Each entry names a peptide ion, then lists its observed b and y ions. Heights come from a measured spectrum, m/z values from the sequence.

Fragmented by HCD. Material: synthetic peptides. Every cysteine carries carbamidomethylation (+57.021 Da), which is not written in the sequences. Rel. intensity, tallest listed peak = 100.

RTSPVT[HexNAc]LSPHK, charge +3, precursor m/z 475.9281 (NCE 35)
147.113 = 38 "y1" | 284.172 = 70 "y2" | 345.188 = 10 "b3" | 381.224 = 100 "y3" | 468.257 = 23 "y4" | 541.309 = 52 "b5" | 581.341 = 11 "y5"

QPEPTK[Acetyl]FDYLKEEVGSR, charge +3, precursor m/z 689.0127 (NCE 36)
175.119 = 14 "y1" | 226.119 = 2 "b2" | 319.172 = 22 "y3" | 355.161 = 3 "b3" | 402.714 = 22 "y7++" | 418.241 = 33 "y4" | 459.256 = 6 "y8++" | 540.788 = 10 "y9++"
547.283 = 40 "y5" | 598.301 = 8 "y10++" | 631.309 = 15 "b10++" | 671.836 = 24 "y11++" | 676.326 = 100 "y6" | 756.888 = 20 "y12++" | 804.421 = 92 "y7" | 807.412 = 20 "y13++"
855.938 = 19 "y14++" | 917.505 = 34 "y8" | 1080.568 = 26 "y9" | 1195.595 = 28 "y10" | 1342.664 = 29 "y11" | 1512.769 = 2 "y12"

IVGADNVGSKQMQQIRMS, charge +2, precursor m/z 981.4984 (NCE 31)
213.160 = 17 "b2" | 270.181 = 17 "b3" | 393.191 = 26 "y3" | 456.245 = 9 "b5" | 506.276 = 13 "y4" | 570.288 = 13 "b6" | 634.334 = 22 "y5" | 647.324 = 9 "y11++"
669.357 = 13 "b7" | 696.858 = 9 "y12++" | 753.879 = 35 "y13++" | 762.393 = 22 "y6" | 811.393 = 13 "y14++" | 846.911 = 9 "y15++" | 863.457 = 13 "b16++" | 875.422 = 83 "y16++"
893.433 = 30 "y7" | 924.956 = 39 "y17++" | 928.977 = 9 "b17++" | 1021.492 = 43 "y8" | 1069.564 = 9 "b11" | 1149.587 = 13 "y9" | 1236.619 = 13 "y10" | 1293.640 = 100 "y11"
1392.709 = 17 "y12" | 1506.752 = 13 "y13" | 1621.778 = 9 "y14" | 1749.837 = 9 "y16"

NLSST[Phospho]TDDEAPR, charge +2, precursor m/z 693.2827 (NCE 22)
228.134 = 63 "b2" | 272.172 = 20 "y2" | 315.166 = 9 "b3" | 343.209 = 14 "y3" | 472.251 = 6 "y4" | 579.719 = 34 "y10++" | 587.278 = 8 "y5" | 636.261 = 15 "y11++"
702.305 = 12 "y6" | 984.367 = 13 "y8" | 1043.356 = 6 "b9" | 1071.399 = 32 "y9" | 1114.394 = 11 "b10" | 1158.431 = 100 "y10"

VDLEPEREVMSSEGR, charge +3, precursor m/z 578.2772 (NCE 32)
175.119 = 3 "y1" | 215.103 = 12 "b2" | 232.140 = 8 "y2" | 328.187 = 5 "b3" | 361.183 = 2 "y3" | 448.215 = 2 "y4" | 457.229 = 2 "b4" | 525.753 = 5 "y9++"
535.247 = 7 "y5" | 638.801 = 100 "y11++" | 666.288 = 8 "y6" | 703.322 = 23 "y12++" | 759.865 = 49 "y13++" | 765.356 = 2 "y7" | 817.378 = 41 "y14++" | 894.399 = 2 "y8"
968.468 = 2 "b8" | 1067.537 = 1 "b9"

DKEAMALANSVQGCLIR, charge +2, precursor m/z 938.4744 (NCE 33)
175.119 = 16 "y1" | 244.129 = 18 "b2" | 288.203 = 4 "y2" | 373.172 = 21 "b3" | 401.287 = 2 "y3" | 444.209 = 23 "b4" | 516.245 = 2 "b10++" | 561.318 = 2 "y4"
575.249 = 13 "b5" | 618.339 = 18 "y5" | 646.286 = 18 "b6" | 746.398 = 22 "y6" | 759.371 = 16 "b7" | 830.408 = 10 "b8" | 845.466 = 14 "y7" | 880.961 = 5 "y16++"
932.498 = 26 "y8" | 944.451 = 2 "b9" | 1046.541 = 57 "y9" | 1117.578 = 100 "y10" | 1230.662 = 63 "y11" | 1301.699 = 65 "y12" | 1432.740 = 32 "y13" | 1503.777 = 21 "y14"
1632.820 = 9 "y15"

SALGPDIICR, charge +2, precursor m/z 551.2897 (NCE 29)
159.076 = 18 "b2" | 175.119 = 4 "y1" | 272.160 = 10 "b3" | 329.182 = 7 "b4" | 335.150 = 7 "y2" | 387.202 = 61 "y6++" | 415.713 = 21 "y7++" | 448.234 = 19 "y3"
472.255 = 21 "y8++" | 561.318 = 16 "y4" | 676.345 = 12 "y5" | 773.397 = 54 "y6" | 830.419 = 100 "y7" | 943.503 = 17 "y8"

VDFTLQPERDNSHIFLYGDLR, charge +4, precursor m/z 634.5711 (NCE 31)
175.119 = 8 "y1" | 215.103 = 36 "b2" | 288.203 = 100 "y2" | 362.171 = 3 "b3" | 403.230 = 2 "y3" | 460.251 = 8 "y4" | 463.219 = 2 "b4" | 567.309 = 3 "y9++"
611.308 = 5 "y15+++" | 623.315 = 22 "y5" | 653.994 = 2 "y16+++" | 667.846 = 2 "y11++" | 691.689 = 9 "y17+++" | 692.678 = 1 "b17+++" | 725.360 = 12 "y12++" | 736.399 = 20 "y6"
774.394 = 17 "y19+++" | 801.414 = 1 "b7" | 803.410 = 2 "y13++" | 812.736 = 12 "y20+++" | 883.467 = 49 "y7" | 916.458 = 34 "y15++" | 980.487 = 8 "y16++" | 996.551 = 14 "y8"
1037.029 = 6 "y17++" | 1087.553 = 3 "y18++"

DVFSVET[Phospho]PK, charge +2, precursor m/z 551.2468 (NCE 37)
147.113 = 31 "y1" | 215.103 = 62 "b2" | 244.166 = 100 "y2" | 425.180 = 9 "y3" | 554.222 = 12 "y4" | 653.291 = 42 "y5" | 740.323 = 91 "y6" | 887.391 = 53 "y7"

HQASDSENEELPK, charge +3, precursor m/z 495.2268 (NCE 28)
147.113 = 14 "y1" | 244.166 = 100 "y2" | 266.125 = 24 "b2" | 313.630 = 4 "b6++" | 337.162 = 20 "b3" | 357.250 = 19 "y3" | 365.193 = 5 "y6++" | 378.151 = 2 "b7++"
424.194 = 15 "b4" | 435.173 = 2 "b8++" | 473.230 = 1 "y8++" | 486.292 = 25 "y4" | 499.694 = 9 "b9++" | 539.221 = 75 "b5" | 615.335 = 33 "y5" | 626.253 = 46 "b6"
729.378 = 80 "y6" | 755.295 = 31 "b7" | 858.420 = 11 "y7" | 869.338 = 13 "b8" | 945.452 = 4 "y8" | 998.381 = 5 "b9" | 1127.424 = 10 "b10"